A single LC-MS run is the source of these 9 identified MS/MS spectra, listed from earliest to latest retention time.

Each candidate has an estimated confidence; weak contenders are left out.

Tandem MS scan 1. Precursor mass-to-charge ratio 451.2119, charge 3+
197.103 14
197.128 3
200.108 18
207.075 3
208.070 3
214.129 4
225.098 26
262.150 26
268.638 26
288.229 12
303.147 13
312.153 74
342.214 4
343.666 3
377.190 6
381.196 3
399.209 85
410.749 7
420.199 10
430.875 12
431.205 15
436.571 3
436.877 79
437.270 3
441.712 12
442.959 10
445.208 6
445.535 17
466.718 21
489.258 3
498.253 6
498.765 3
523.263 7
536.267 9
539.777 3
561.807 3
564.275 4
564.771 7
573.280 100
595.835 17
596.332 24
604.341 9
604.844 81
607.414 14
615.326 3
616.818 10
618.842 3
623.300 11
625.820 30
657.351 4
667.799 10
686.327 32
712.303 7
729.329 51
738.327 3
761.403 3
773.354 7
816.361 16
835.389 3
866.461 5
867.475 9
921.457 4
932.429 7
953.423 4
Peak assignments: 262.150: y2 +SR, 399.209: y3 +H, 200.108: y3^2, 536.267: y4 +H, 268.638: y4^2, 623.300: y5 +S, 312.153: y5^2, 738.327: y6 +D, 932.429: y8 +PP, 466.718: y8^2, 573.280: y10^2 +GR, 207.075: b1 +(+43.01)-Y, 420.199: b3 +GR, 729.329: b6 +PPD, 816.361: b7 +S, 953.423: b8 +H, 381.196: y3-H2O, 303.147: y5-H2O^2, 564.275: y10-H2O^2, 564.771: y10-NH3^2, 712.303: b6-NH3, 445.208: precursor-H2O^3, 445.535: precursor-NH3^3, 197.103: internal SH-CO, 214.129: internal GR, 225.098: internal SH
Potential peptides:
#1 (+43.01)-YGRPPDSHHSR (confidence 99%)
Measured neutral mass: 1350.614 Da

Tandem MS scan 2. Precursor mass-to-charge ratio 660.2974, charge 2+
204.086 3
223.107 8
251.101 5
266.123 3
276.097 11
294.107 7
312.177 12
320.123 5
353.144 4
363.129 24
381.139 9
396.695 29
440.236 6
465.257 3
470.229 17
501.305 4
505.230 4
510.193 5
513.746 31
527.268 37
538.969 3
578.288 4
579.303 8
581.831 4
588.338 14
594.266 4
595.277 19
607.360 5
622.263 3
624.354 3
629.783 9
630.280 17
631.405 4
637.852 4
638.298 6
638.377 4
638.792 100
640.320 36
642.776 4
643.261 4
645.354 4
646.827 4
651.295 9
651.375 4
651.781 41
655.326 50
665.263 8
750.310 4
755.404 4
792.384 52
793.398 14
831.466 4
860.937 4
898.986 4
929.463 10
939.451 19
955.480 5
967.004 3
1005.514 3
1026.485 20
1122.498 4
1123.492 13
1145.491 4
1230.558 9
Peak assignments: 312.177: y2 +HR, 440.236: y3 +Q, 527.268: y4 +S, 655.326: y5 +Q, 792.384: y6 +H, 396.695: y6^2, 939.451: y7 +F, 470.229: y7^2, 1026.485: y8 +S, 513.746: y8^2, 595.277: y9^2 +Y, 294.107: b2 +(+43.01)-SY, 381.139: b3 +S, 665.263: b5 +FH, 638.298: y5-NH3, 505.230: y8-NH3^2, 276.097: b2-H2O, 363.129: b3-H2O, 510.193: b4-H2O, 353.144: a3, 651.295: precursor-H2O^2, 651.781: precursor-NH3^2, 223.107: internal YS-CO, 251.101: internal YS, 266.123: internal HQ
Potential peptides:
#1 (+43.01)-SYSFHQSQHR (confidence 99%)
Measured neutral mass: 1318.580 Da

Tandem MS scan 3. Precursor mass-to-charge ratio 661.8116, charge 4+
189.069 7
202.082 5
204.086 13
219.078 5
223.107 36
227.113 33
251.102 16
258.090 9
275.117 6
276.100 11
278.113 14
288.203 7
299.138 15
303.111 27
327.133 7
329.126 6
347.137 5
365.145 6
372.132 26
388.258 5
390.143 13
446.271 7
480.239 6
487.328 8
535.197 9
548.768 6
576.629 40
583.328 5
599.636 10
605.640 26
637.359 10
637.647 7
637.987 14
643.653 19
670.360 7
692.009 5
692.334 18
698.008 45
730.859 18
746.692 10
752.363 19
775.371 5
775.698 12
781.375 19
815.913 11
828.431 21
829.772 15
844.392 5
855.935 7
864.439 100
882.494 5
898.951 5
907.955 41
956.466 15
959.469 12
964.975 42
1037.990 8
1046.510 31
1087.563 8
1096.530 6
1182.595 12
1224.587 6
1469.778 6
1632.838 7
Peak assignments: 446.271: y4, 583.328: y5 +H, 670.360: y6 +S, 828.431: y8 +GT, 959.469: y9 +M, 480.239: y9^2, 1096.530: y10 +H, 548.768: y10^2, 1224.587: y11 +Q, 730.859: y13^2 +HV, 815.913: y15^2 +GL, 864.439: y16^2 +P, 576.629: y16^3, 907.955: y17^2 +S, 605.640: y17^3, 964.975: y18^2 +N, 643.653: y18^3, 1046.510: y19^2 +Y, 698.008: y19^3, 752.363: y20^3 +Y, 781.375: y21^3 +S, 303.111: b3 +(+43.01)-AGM, 390.143: b4 +S, 898.951: y17-H2O^2, 956.466: y18-NH3^2, 1037.990: y19-NH3^2, 372.132: b4-H2O, 535.197: b5-H2O, 275.117: a3, 189.069: internal GM, 202.082: internal NS, 219.078: internal MS, 223.107: internal SY-CO, 251.102: internal SY, 258.090: internal GMS-H2O, 276.100: internal GMS, 278.113: internal YN, 299.138: internal YY-CO, 327.133: internal YY, 347.137: internal YNS-H2O, 365.145: internal YNS
Potential peptides:
#1 (+43.01)-AGMSYYNSPGLHVQHMGTSHGITR (confidence 99%)
Measured neutral mass: 2643.217 Da

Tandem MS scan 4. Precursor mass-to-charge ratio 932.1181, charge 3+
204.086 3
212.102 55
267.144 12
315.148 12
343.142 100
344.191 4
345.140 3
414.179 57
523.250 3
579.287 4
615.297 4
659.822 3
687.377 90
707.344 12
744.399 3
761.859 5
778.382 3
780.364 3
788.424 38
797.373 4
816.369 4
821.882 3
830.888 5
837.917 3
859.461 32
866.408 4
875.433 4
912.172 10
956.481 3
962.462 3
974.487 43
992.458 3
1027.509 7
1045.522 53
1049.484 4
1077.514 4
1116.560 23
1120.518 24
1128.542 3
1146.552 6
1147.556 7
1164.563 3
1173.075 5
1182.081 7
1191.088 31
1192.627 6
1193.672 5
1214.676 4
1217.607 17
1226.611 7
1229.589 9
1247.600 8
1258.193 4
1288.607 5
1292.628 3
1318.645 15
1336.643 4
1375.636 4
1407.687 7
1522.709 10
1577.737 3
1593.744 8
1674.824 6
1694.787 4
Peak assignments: 687.377: y7, 344.191: y7^2, 788.424: y8 +T, 859.461: y9 +A, 974.487: y10 +D, 1045.522: y11 +A, 1116.560: y12 +A, 1217.607: y13 +T, 1318.645: y14 +T, 1674.824: y18, 837.917: y18^2, 1191.088: y26^2, 1226.611: y27^2 +A, 212.102: b2 +(+43.01)-PA, 343.142: b3 +M, 414.179: b4 +A, 992.458: b10, 1049.484: b11 +G, 1120.518: b12 +A, 1288.607: b14 +PA, 1375.636: b15 +S, 1577.737: b17 +TT, 956.481: y10-H2O, 1027.509: y11-H2O, 1182.081: y26-H2O^2, 780.364: b17-H2O^2, 830.888: b18-H2O^2, 866.408: b19-H2O^2, 315.148: a3, 579.287: internal PGSSHL
Potential peptides:
#1 (+43.01)-PAMAPGSSHLGAPASTTTAADATPSGSLAR (confidence 99%)
Measured neutral mass: 2793.332 Da

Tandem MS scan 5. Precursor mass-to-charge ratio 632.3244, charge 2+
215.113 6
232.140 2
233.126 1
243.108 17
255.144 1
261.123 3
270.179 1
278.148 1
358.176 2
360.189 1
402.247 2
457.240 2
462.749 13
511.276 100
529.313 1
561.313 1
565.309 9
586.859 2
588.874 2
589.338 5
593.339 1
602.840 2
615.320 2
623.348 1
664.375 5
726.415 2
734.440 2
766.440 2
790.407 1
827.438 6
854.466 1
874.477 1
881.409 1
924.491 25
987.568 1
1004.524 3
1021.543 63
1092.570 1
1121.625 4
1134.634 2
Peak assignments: 232.140: y2 +GR, 402.247: y4 +AV, 565.309: y5 +Y, 664.375: y6 +V, 827.438: y7 +Y, 924.491: y8 +P, 462.749: y8^2, 1021.543: y9 +P, 511.276: y9^2, 243.108: b3 +(+43.01)-GAA, 1004.524: y9-NH3, 215.113: a3, 233.126: internal PY-CO, 261.123: internal PY, 358.176: internal PPY, 360.189: internal PYV, 457.240: internal PPYV
Potential peptides:
#1 (+43.01)-GAAPPYVYAVGR (confidence 99%)
Measured neutral mass: 1262.634 Da

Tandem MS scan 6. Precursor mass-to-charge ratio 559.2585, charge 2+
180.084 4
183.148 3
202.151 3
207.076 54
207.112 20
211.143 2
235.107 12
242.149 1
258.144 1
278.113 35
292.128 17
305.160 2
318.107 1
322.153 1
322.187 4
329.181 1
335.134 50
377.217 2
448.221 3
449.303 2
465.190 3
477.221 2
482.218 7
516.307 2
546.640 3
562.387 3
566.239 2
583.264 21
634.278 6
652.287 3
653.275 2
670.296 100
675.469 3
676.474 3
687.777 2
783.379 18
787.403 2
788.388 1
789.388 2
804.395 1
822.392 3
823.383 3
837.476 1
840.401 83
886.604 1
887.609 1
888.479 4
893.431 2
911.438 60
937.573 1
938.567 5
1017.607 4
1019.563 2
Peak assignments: 322.187: y2 +FR, 482.218: y3 +C(+57.02), 583.264: y4 +T, 670.296: y5 +S, 783.379: y6 +L, 840.401: y7 +G, 911.438: y8 +A, 207.076: b1 +(+43.01)-Y, 278.113: b2 +A, 335.134: b3 +G, 448.221: b4 +L, 305.160: y2-NH3, 465.190: y3-NH3, 566.239: y4-NH3, 652.287: y5-H2O, 653.275: y5-NH3, 822.392: y7-H2O, 893.431: y8-H2O, 242.149: internal AGL, 258.144: internal GLS, 329.181: internal AGLS
Potential peptides:
#1 (+43.01)-YAGLSTC(+57.02)FR (confidence 99%)
Measured neutral mass: 1116.502 Da

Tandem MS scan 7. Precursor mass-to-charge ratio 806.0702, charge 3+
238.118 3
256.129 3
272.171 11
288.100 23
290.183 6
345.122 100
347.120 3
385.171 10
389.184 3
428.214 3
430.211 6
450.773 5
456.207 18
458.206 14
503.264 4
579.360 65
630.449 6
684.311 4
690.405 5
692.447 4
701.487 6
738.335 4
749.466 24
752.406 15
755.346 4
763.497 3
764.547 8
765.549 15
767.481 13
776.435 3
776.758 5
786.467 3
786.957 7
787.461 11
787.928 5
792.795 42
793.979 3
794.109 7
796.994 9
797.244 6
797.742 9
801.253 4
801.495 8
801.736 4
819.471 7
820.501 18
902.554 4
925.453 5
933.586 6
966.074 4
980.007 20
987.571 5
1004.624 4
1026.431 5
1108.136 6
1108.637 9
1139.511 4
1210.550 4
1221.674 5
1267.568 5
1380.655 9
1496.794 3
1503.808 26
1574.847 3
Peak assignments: 272.171: y2 +PR, 579.360: y5 +PPL, 290.183: y5^2, 692.447: y6 +L, 749.466: y7 +G, 820.501: y8 +A, 933.586: y9 +L, 1004.624: y10 +A, 1221.674: y12 +GC(+57.02), 1503.808: y16, 752.406: y16^2, 1574.847: y17 +A, 787.928: y17^2, 980.007: y21^2, 288.100: b2 +(+42.01)-MN, 345.122: b3 +G, 458.206: b4 +L, 430.211: a4, 238.118: internal PSA-H2O, 256.129: internal PSA, 385.171: internal PSAE, 456.207: internal PSAEA
Potential peptides:
#1 (+42.01)-MNGLPSAEAPGGAGC(+57.02)ALAGLPPLPR (confidence 90%)
Measured neutral mass: 2415.189 Da

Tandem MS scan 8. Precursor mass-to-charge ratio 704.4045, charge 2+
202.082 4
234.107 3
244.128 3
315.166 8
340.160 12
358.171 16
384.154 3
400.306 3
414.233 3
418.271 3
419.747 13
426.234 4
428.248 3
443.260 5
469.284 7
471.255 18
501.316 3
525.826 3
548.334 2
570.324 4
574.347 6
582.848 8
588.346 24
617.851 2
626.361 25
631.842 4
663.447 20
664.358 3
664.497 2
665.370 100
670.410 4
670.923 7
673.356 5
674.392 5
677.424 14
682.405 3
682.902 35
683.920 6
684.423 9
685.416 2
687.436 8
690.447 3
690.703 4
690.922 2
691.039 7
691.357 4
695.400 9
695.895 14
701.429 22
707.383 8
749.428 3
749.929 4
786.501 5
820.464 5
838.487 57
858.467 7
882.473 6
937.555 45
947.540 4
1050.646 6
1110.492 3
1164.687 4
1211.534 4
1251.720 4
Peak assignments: 501.316: y4, 588.346: y5 +S, 701.429: y6 +I, 838.487: y7 +H, 419.747: y7^2, 937.555: y8 +V, 469.284: y8^2, 1050.646: y9 +I, 525.826: y9^2, 1164.687: y10 +N, 582.848: y10^2, 1251.720: y11 +S, 626.361: y11^2, 244.128: b2 +(+43.01)-IS, 358.171: b3 +N, 471.255: b4 +I, 570.324: b5 +V, 707.383: b6 +H, 820.464: b7 +I, 617.851: y11-NH3^2, 340.160: b3-H2O, 443.260: a4, 695.400: precursor-H2O^2, 695.895: precursor-NH3^2, 202.082: internal SN, 315.166: internal SNI, 414.233: internal SNIV, 428.248: internal ISNL
Potential peptides:
#1 (+43.01)-ISNIVHISNLVR (confidence 99%)
Measured neutral mass: 1406.794 Da

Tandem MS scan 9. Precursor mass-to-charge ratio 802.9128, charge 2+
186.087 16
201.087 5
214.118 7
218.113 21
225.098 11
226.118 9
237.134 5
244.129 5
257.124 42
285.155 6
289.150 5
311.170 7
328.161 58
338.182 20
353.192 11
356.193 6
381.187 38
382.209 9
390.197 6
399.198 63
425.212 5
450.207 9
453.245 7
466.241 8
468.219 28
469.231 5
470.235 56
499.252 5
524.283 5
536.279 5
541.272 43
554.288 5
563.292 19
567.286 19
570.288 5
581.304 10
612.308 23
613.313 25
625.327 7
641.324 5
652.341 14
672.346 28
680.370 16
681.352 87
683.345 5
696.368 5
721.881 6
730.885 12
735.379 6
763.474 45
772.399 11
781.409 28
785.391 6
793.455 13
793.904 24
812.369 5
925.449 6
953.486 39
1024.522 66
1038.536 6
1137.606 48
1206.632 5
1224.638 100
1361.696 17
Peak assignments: 338.182: y2 +YR, 466.241: y3 +Q, 567.286: y4 +T, 680.370: y5 +L, 793.455: y6 +L, 953.486: y7 +C(+57.02), 1024.522: y8 +A, 1137.606: y9 +L, 1224.638: y10 +S, 1361.696: y11 +H, 681.352: y11^2, 730.885: y12^2 +V, 244.129: b2 +(+43.01)-TV, 381.187: b3 +H, 468.219: b4 +S, 581.304: b5 +L, 652.341: b6 +A, 812.369: b7 +C(+57.02), 925.449: b8 +L, 1038.536: b9 +L, 1206.632: y10-H2O, 672.346: y11-H2O^2, 721.881: y12-H2O^2, 226.118: b2-H2O, 450.207: b4-H2O, 563.292: b5-H2O, 353.192: a3, 793.904: precursor-H2O^2, 225.098: internal HS, 237.134: internal VH
Potential peptides:
#1 (+43.01)-TVHSLAC(+57.02)LLTQYR (confidence 99%)
Measured neutral mass: 1603.811 Da

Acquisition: The sample material stems from Homo sapiens. Digest: trypsin. Ions fragmented via HCD.